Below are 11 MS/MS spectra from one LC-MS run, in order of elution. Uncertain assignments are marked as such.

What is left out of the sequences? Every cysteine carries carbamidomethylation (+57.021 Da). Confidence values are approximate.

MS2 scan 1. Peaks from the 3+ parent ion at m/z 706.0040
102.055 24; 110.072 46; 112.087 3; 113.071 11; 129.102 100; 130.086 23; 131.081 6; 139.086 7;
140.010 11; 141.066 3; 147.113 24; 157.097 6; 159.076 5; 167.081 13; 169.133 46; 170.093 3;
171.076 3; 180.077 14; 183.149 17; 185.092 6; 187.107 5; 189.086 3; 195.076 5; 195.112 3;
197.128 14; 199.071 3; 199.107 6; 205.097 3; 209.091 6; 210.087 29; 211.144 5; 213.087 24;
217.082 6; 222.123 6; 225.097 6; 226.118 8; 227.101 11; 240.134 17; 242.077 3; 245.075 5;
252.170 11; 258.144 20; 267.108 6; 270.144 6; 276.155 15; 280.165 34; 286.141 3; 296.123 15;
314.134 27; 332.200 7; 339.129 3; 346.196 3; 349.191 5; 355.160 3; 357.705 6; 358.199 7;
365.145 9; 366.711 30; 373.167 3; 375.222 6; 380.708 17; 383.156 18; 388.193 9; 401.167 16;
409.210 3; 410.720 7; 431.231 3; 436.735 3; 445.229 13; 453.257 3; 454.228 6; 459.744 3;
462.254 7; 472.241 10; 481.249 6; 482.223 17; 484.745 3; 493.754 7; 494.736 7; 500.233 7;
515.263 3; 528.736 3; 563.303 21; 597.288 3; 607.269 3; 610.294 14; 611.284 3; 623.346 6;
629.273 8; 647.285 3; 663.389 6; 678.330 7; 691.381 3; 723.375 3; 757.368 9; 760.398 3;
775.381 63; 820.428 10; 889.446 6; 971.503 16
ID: ASS(+79.97)PIKQSHEPVPDTSVEK
Probability correct: 0.55
Runners-up: ASSPIKQS(+79.97)HEPVPDTSVEK (prob. 0.40)
The peaks do not settle the modification site.
Observed mass: 2114.990 Da
Ion assignments, taking the likeliest candidate: 102.055 = immonium E, 110.072 = immonium H, 129.102 = y_1-H2O, 130.086 = y_1-NH3, 131.081 = a_2, 141.066 = b_2-H2O, 147.113 = y_1, 159.076 = b_2, 258.144 = y_2-H2O, 276.155 = y_2, 296.123 = int PDT-H2O, 314.134 = int PDT, 358.199 = y_3-NH3, 375.222 = y_3, 388.193 = y_7++, 401.167 = int PDTS, 409.210 = int PVPD, 445.229 = y_4-NH3, 459.744 = b_9-H3PO4++, 462.254 = y_4, 481.249 = int KQSH, 500.233 = int PDTSV, 563.303 = y_5, 597.288 = int PVPDTS, 610.294 = y_11-H2O++, 629.273 = int PDTSVE, 647.285 = b_6-NH3, 678.330 = y_6, 757.368 = y_7-H2O, 775.381 = y_7, 971.503 = y_9

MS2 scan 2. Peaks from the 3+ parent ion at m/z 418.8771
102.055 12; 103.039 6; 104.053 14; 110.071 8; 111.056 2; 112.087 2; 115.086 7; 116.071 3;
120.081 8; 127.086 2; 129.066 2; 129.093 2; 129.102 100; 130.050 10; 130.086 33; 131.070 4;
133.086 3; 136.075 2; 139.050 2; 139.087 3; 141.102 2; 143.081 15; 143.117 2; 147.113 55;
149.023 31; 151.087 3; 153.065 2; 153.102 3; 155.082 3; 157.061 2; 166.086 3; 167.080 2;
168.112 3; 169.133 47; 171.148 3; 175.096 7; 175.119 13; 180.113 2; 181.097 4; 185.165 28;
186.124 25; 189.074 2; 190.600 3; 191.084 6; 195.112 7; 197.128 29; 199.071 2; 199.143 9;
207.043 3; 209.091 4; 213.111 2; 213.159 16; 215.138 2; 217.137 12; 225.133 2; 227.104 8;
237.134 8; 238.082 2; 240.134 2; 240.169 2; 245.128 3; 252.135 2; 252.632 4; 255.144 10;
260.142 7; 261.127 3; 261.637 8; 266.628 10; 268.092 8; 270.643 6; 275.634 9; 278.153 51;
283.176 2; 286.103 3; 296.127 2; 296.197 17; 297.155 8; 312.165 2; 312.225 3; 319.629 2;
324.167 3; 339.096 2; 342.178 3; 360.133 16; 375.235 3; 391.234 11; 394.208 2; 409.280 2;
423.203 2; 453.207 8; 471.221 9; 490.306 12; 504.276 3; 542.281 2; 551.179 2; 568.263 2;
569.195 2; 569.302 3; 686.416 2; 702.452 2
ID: GKS(+79.97)SEPVVIMK
Probability correct: 0.75
Runners-up: GKSS(+79.97)EPVVIMK (prob. 0.25)
The peaks do not settle the modification site.
Observed mass: 1253.609 Da
Ion assignments, taking the likeliest candidate: 102.055 = immonium E, 104.053 = immonium M, 129.102 = y_1-H2O, 130.086 = y_1-NH3, 147.113 = y_1, 168.112 = b_2-H2O, 186.124 = b_2, 255.144 = b_3-H3PO4, 260.142 = y_2-H2O, 261.127 = y_2-NH3, 278.153 = y_2, 296.197 = int PVV, 312.225 = int VVI, 342.178 = b_4-H3PO4, 391.234 = y_3, 409.280 = int PVVI, 471.221 = b_5-H3PO4, 490.306 = y_4, 551.179 = b_5-H2O, 569.195 = b_5

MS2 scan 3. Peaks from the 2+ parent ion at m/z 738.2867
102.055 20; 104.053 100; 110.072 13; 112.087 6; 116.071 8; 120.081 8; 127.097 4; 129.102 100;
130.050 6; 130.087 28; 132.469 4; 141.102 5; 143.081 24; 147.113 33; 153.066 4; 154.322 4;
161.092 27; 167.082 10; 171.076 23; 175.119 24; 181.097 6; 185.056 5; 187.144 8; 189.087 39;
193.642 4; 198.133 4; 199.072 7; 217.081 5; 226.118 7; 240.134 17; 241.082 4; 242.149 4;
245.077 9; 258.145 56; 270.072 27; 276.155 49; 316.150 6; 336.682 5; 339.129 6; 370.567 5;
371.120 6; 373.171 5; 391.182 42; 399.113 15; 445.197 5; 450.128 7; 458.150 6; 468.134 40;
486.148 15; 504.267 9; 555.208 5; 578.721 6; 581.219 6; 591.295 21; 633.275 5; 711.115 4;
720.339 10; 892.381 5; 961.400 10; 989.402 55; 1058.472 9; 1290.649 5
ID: TSMPS(+79.97)GDESIDEK
Probability correct: 0.98
Runners-up: none found
Observed mass: 1474.559 Da
Ion assignments: 102.055 = immonium E, 104.053 = immonium M, 129.102 = y_1-H2O, 130.087 = y_1-NH3, 147.113 = y_1, 161.092 = a_2, 171.076 = b_2-H2O, 189.087 = b_2, 199.072 = int ES-H2O, 217.081 = int ES, 245.077 = int DE, 258.145 = y_2-H2O, 276.155 = y_2, 316.150 = int SID, 373.171 = y_3-H2O, 391.182 = y_3, 504.267 = y_4, 578.721 = y_10++, 591.295 = y_5, 720.339 = y_6, 892.381 = y_8, 961.400 = y_9-H3PO4, 1058.472 = y_10-H3PO4

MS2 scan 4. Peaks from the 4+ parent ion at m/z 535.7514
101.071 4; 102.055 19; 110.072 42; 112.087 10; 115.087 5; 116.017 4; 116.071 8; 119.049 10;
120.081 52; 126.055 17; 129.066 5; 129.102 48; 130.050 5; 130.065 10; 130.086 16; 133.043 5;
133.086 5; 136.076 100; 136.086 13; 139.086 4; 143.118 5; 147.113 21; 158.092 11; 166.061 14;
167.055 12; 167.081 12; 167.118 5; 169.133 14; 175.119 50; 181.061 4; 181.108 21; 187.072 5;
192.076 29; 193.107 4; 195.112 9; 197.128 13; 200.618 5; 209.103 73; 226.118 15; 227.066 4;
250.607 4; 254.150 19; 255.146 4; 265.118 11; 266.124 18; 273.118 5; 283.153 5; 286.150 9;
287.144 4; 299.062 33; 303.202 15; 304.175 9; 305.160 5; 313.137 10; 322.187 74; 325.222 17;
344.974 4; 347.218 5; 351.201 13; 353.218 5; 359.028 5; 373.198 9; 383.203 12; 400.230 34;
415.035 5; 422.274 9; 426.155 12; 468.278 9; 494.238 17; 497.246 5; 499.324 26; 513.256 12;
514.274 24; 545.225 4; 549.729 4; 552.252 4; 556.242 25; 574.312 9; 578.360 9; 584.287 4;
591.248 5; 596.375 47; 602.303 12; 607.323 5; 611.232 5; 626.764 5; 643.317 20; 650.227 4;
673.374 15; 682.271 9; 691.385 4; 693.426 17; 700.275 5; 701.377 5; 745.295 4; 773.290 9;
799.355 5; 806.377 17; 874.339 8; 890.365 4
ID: AHGCFQDGRS(+79.97)PGPPPPVGVK
Probability correct: 0.99
Runners-up: none found
Observed mass: 2138.976 Da
Ion assignments: 101.071 = immonium Q, 110.072 = immonium H, 112.087 = immonium R-NH3, 120.081 = immonium F, 129.102 = y_1-H2O, 130.086 = y_1-NH3, 133.043 = immonium C(cam), 147.113 = y_1, 181.108 = a_2, 209.103 = b_2, 254.150 = int PVG, 266.124 = b_3, 303.202 = y_3, 347.218 = y_7++, 351.201 = int PPVG, 353.218 = int PVGV, 426.155 = b_4, 499.324 = y_5, 549.729 = b_10-H3PO4++, 596.375 = y_6, 626.764 = b_12-H3PO4++, 693.426 = y_7

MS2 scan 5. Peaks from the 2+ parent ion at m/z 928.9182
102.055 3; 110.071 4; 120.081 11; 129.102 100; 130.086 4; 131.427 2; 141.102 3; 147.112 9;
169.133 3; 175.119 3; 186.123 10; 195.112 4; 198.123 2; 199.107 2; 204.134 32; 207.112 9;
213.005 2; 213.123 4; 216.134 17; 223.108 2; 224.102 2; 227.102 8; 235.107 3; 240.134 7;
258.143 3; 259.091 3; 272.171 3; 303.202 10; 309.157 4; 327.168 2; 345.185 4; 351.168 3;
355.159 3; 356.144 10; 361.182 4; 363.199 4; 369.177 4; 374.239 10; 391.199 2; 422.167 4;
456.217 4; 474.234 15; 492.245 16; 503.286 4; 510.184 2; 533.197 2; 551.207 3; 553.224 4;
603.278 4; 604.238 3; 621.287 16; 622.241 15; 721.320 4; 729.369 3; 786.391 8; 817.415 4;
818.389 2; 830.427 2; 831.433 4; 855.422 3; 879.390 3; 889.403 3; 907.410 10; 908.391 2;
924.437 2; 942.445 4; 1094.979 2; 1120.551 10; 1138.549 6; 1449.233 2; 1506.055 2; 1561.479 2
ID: FSKEEPVSS(+79.97)GPEEAVGK
Probability correct: 0.75
Runners-up: FSKEEPVS(+79.97)SGPEEAVGK (prob. 0.25)
The peaks do not settle the modification site.
Observed mass: 1855.822 Da
Ion assignments, taking the likeliest candidate: 102.055 = immonium E, 120.081 = immonium F, 129.102 = y_1-H2O, 130.086 = y_1-NH3, 147.112 = y_1, 186.123 = y_2-H2O, 204.134 = y_2, 207.112 = a_2, 235.107 = b_2, 303.202 = y_3, 356.144 = int EEP, 363.199 = b_3, 374.239 = y_4, 474.234 = b_4-H2O, 492.245 = b_4, 503.286 = y_5, 603.278 = b_5-H2O, 621.287 = b_5, 729.369 = y_7, 786.391 = y_8, 817.415 = b_7, 855.422 = y_9-H3PO4, 942.445 = y_10-H3PO4

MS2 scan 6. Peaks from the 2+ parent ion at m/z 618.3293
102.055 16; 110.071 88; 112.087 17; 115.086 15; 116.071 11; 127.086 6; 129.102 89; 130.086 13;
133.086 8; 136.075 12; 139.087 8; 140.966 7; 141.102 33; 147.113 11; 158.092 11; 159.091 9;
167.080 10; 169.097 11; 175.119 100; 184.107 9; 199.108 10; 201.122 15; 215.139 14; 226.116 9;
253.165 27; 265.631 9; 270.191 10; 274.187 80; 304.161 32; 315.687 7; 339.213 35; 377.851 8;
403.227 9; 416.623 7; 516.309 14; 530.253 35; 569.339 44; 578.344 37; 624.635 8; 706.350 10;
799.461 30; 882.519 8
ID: LRS(+79.97)PSVLEVR
Probability correct: 0.99
Runners-up: none found
Observed mass: 1234.644 Da
Ion assignments: 102.055 = immonium E, 112.087 = immonium R-NH3, 158.092 = y_1-NH3, 175.119 = y_1, 253.165 = b_2-NH3, 270.191 = b_2, 274.187 = y_2, 339.213 = b_3-H3PO4, 403.227 = y_3, 516.309 = y_4, 569.339 = precursor-H3PO4++, 799.461 = y_7

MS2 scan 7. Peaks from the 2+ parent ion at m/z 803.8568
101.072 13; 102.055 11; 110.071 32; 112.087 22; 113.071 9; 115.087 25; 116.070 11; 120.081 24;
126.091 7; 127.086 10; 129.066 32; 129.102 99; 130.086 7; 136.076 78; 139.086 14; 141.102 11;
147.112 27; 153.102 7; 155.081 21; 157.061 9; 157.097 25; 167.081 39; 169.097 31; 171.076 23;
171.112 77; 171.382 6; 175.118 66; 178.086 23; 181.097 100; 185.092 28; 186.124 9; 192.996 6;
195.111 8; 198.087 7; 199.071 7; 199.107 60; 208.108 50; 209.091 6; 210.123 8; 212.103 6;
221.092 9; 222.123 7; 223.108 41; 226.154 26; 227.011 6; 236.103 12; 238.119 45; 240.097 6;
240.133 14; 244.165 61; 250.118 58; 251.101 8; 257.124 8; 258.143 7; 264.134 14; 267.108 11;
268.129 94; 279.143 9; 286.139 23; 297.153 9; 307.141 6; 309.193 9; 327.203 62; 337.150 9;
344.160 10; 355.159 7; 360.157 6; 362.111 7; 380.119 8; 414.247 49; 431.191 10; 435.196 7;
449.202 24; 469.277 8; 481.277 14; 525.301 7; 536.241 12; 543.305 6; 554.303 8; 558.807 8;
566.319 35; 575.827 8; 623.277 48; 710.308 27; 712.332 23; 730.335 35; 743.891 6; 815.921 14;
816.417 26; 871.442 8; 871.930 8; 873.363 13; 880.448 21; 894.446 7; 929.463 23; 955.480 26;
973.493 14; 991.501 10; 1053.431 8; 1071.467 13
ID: YSPTSPTYSPTT(+79.97)PK
Probability correct: 0.95
Runners-up: none found
Observed mass: 1605.699 Da
Ion assignments: 129.102 = y_1-H2O, 130.086 = y_1-NH3, 136.076 = immonium Y, 147.112 = y_1, 223.108 = a_2, 226.154 = y_2-H2O, 244.165 = y_2, 251.101 = b_2, 268.129 = int SPT-H2O, 286.139 = int SPT, 327.203 = y_3-H3PO4, 362.111 = int PTT(+79.97)-H2O, 380.119 = int PTT(+79.97), 431.191 = b_4-H2O, 449.202 = b_4, 525.301 = y_5-H3PO4, 536.241 = b_5, 623.277 = y_5, 710.308 = y_6, 873.363 = y_7, 973.493 = y_9-H3PO4, 1071.467 = y_9

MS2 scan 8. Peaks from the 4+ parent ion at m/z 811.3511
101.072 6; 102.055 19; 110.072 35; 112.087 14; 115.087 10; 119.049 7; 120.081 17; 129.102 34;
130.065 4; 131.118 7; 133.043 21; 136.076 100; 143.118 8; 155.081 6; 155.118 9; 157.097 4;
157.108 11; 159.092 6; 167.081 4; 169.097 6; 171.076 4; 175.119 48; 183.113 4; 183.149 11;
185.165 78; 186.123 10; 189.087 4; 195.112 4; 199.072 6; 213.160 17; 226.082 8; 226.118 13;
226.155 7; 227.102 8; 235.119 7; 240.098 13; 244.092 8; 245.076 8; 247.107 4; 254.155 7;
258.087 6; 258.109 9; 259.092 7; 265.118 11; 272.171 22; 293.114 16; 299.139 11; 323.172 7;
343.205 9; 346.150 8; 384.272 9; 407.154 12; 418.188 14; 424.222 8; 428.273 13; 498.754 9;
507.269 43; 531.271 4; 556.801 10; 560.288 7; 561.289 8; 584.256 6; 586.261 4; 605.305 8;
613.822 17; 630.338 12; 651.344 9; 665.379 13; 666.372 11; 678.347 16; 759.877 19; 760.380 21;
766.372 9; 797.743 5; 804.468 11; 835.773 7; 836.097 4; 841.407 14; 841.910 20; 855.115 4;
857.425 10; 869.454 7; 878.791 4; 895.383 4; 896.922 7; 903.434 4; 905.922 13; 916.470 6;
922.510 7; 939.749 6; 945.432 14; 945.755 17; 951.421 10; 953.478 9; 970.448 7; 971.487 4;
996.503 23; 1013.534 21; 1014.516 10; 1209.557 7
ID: VLCTRPS(+79.97)GNS(+79.97)AEEYYENVPCKAERPR
Probability correct: 0.90
Runners-up: none found
Observed mass: 3241.375 Da
Ion assignments: 102.055 = immonium E, 112.087 = immonium R-NH3, 133.043 = immonium C(cam), 136.076 = immonium Y, 157.108 = y_1-H2O, 175.119 = y_1, 185.165 = a_2, 213.160 = b_2, 226.082 = int EN-H2O, 244.092 = int EN, 259.092 = int EE, 265.118 = int EY-CO, 272.171 = y_2, 293.114 = int EY, 407.154 = int YEN, 418.188 = int CTR, 428.273 = y_3, 498.754 = y_8-NH3++, 507.269 = y_8++, 531.271 = int LCTR, 556.801 = y_9++, 586.261 = int PCKAE, 605.305 = y_10-NH3++, 613.822 = y_10++, 630.338 = b_5, 678.347 = y_11++, 759.877 = y_12++, 760.380 = y_12++ M+1, 841.407 = y_13++, 841.910 = y_13++ M+1, 896.922 = y_14-H2O++, 905.922 = y_14++, 916.470 = y_7, 951.421 = b_8, 970.448 = y_15++, 996.503 = y_8-NH3, 1013.534 = y_8

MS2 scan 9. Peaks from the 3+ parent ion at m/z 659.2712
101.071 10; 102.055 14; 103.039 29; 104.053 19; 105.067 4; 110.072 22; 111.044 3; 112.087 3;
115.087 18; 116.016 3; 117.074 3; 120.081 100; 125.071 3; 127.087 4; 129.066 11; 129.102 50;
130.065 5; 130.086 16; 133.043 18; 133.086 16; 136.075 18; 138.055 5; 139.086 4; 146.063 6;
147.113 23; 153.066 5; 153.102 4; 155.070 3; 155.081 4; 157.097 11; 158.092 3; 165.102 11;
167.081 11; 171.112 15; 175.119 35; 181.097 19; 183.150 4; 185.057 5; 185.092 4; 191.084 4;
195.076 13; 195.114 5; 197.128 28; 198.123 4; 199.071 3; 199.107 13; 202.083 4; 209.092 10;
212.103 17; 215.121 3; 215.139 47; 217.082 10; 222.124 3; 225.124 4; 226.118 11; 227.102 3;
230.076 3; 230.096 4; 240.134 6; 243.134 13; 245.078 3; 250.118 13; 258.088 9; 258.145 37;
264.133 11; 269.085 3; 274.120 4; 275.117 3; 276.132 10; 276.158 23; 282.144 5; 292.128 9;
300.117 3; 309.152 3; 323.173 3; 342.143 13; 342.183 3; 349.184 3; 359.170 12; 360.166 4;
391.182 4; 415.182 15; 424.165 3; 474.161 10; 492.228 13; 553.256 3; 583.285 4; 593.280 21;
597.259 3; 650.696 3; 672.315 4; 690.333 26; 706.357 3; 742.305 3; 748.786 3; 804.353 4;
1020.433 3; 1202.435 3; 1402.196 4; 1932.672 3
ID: ELFQT(+79.97)PCTDNPTTDEK
Probability correct: 0.95
Runners-up: none found
Observed mass: 1974.792 Da
Ion assignments: 101.071 = immonium Q, 102.055 = a_1, 120.081 = immonium F, 129.102 = y_1-H2O, 130.086 = y_1-NH3, 133.043 = immonium C(cam), 147.113 = y_1, 215.139 = a_2, 225.124 = b_2-H2O, 243.134 = b_2, 258.145 = y_2-H2O, 276.158 = y_2, 391.182 = y_3, 415.182 = int PTTD, 492.228 = y_4, 593.280 = y_5, 672.315 = y_6-H2O, 690.333 = y_6, 1020.433 = y_9

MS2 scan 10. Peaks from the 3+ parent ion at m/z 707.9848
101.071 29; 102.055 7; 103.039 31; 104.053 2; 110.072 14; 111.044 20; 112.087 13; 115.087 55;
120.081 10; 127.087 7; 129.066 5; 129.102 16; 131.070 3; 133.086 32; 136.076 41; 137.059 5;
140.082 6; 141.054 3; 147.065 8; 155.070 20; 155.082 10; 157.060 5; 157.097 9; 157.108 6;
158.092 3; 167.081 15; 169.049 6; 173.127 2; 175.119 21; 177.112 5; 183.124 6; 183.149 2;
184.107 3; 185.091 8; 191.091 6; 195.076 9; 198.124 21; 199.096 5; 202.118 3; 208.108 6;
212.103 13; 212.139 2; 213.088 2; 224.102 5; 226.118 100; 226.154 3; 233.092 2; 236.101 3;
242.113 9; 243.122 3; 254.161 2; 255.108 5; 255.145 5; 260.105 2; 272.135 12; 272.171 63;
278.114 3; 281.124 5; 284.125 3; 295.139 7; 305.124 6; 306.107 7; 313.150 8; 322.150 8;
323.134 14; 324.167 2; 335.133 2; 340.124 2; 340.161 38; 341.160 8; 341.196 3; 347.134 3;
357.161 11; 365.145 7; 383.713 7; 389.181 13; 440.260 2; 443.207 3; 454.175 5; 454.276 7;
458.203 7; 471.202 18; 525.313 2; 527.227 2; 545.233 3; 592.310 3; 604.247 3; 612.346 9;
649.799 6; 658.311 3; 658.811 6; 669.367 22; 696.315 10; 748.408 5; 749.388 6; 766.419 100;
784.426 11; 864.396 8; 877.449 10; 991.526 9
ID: NPQMPQYSSPQPGSALS(+79.97)PR
Probability correct: 0.99
Runners-up: none found
Observed mass: 2120.933 Da
Ion assignments: 101.071 = immonium Q, 104.053 = immonium M, 112.087 = immonium R-NH3, 136.076 = immonium Y, 157.108 = y_1-H2O, 158.092 = y_1-NH3, 175.119 = y_1, 184.107 = a_2, 195.076 = b_2-NH3, 212.103 = b_2, 224.102 = int PGS-H2O, 242.113 = int PGS, 254.161 = y_2-H2O, 255.145 = y_2-NH3, 272.171 = y_2, 295.139 = int SPQ-H2O, 313.150 = int SPQ, 322.150 = b_3-H2O, 323.134 = b_3-NH3, 340.161 = b_3, 341.196 = y_3-H3PO4, 357.161 = int PQM, 383.713 = y_8-H3PO4++, 389.181 = int PQY, 443.207 = a_4, 454.175 = b_4-NH3, 454.276 = y_4-H3PO4, 471.202 = b_4, 525.313 = y_5-H3PO4, 612.346 = y_6-H3PO4, 669.367 = y_7-H3PO4, 696.315 = b_6, 766.419 = y_8-H3PO4, 864.396 = y_8, 991.526 = y_10-H3PO4

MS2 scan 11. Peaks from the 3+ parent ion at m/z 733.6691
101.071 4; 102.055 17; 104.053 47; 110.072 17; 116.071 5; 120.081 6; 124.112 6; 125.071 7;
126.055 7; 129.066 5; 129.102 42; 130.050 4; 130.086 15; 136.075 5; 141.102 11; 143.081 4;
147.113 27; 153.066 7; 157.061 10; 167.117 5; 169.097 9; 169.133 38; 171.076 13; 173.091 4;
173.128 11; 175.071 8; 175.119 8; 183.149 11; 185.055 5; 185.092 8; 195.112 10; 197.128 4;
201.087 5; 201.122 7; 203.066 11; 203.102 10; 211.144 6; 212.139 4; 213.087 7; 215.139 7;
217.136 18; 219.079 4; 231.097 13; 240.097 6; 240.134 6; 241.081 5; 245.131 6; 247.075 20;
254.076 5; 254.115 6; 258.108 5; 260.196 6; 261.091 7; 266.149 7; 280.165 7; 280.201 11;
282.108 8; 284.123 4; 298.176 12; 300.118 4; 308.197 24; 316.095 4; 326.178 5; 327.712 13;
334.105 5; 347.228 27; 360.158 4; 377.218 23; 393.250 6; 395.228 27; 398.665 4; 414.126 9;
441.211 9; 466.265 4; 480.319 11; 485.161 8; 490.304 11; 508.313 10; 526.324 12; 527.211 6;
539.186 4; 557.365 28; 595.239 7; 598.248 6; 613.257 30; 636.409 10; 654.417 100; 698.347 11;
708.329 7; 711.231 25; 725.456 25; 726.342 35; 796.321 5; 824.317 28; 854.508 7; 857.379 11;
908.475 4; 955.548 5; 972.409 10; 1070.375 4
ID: KAGS(+79.97)DGDIMDSSTEAPPISIK
Probability correct: 0.99
Runners-up: none found
Observed mass: 2197.985 Da
Ion assignments: 101.071 = int AG-CO, 102.055 = immonium E, 104.053 = immonium M, 120.081 = b_3-H2O++, 129.066 = int AG, 129.102 = y_1-H2O, 130.086 = y_1-NH3, 141.102 = int AP-CO, 147.113 = y_1, 157.061 = int SS-H2O, 167.117 = int PP-CO, 169.097 = int AP, 173.091 = int EA-CO, 173.128 = int IS-CO, 175.071 = int SS, 183.149 = int PI-CO, 185.055 = int DS-H2O, 195.112 = int PP, 201.087 = int EA, 201.122 = int IS, 203.066 = int DS, 203.102 = int TE-CO, 211.144 = int PI, 213.087 = int TE-H2O, 217.136 = int IM-CO, 219.079 = int MD-CO, 231.097 = int TE, 240.134 = b_3-NH3, 245.131 = int IM, 247.075 = int MD, 260.196 = y_2, 261.091 = b_5-H2O++, 266.149 = int APP, 280.165 = int PIS-H2O, 298.176 = int PIS, 308.197 = int PPI, 316.095 = int MDS-H2O, 326.178 = b_4-H3PO4, 327.712 = y_6++, 334.105 = int MDS, 347.228 = y_3, 360.158 = int DIM, 395.228 = int PPIS, 441.211 = b_5-H3PO4, 508.313 = int PPISI, 539.186 = b_5, 557.365 = y_5, 613.257 = b_7-H3PO4, 636.409 = y_6-H2O, 654.417 = y_6, 711.231 = b_7, 725.456 = y_7, 726.342 = b_8-H3PO4, 796.321 = a_8, 824.317 = b_8, 857.379 = b_9-H3PO4, 955.548 = y_9, 972.409 = b_10-H3PO4, 1070.375 = b_10

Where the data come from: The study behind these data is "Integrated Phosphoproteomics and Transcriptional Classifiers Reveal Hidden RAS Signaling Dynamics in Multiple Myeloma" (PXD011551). The sample is from Homo sapiens. The sample: health: multiple myeloma; strain: MM.1S; extract: phosphopeptide enrichment (Fe3+-IMAC). The protease used was trypsin. Spectra were acquired by HCD fragmentation; the instrument was Q Exactive Plus.